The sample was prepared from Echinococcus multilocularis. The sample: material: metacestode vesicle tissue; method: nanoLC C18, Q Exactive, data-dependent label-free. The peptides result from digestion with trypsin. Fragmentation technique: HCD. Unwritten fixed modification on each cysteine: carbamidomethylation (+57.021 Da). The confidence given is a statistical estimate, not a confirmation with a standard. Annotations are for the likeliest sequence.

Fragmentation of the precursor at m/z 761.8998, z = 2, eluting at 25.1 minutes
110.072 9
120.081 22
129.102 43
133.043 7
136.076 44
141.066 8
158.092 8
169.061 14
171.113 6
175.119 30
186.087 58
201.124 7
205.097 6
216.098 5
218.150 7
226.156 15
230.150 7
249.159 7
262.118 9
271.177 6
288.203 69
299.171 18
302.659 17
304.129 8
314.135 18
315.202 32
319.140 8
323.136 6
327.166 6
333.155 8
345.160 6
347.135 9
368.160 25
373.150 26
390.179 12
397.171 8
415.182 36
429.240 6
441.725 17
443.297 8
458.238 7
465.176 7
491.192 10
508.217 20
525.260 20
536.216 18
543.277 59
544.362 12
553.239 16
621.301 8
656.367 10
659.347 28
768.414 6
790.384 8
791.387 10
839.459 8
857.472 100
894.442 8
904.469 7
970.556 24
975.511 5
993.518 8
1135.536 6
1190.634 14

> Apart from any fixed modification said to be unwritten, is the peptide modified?
None to report.

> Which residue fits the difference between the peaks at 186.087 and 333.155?
Measured gap 147.068 versus residue mass 147.068: a match to phenylalanine (F).

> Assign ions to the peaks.
218.150: y2 | 315.202: y3 | 443.297: y4 | 857.472: y8 | 429.240: y8++ | 970.556: y9 | 1190.634: y11 | 186.087: b2 | 333.155: b3 | 390.179: b4 | 553.239: b5 | 201.124: y2-NH3 | 839.459: y8-H2O | 169.061: b2-NH3 | 373.150: b4-NH3 | 536.216: b5-NH3 | 158.092: a2 | 314.135: PTD internal | 319.140: NFG internal | 368.160: FGY internal | 415.182: PTDT internal | 543.277: PTDTK internal | 120.081: immonium F | 136.076: immonium Y

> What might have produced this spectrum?
ANFGYIPTDTKPKA
Match confidence: confident

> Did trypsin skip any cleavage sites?
The count is 1, after K13.

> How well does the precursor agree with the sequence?
Taking 761.8986 as the calculated m/z, the error equals +1.5 ppm.

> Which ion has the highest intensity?
Identity of m/z 857.472: y8 - the last 8 residues (PTDTKPKA), charge 1+.

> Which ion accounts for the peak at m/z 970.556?
The peak at m/z 970.556 is the ion y9, which here means the last 9 residues (IPTDTKPKA), charge 1+.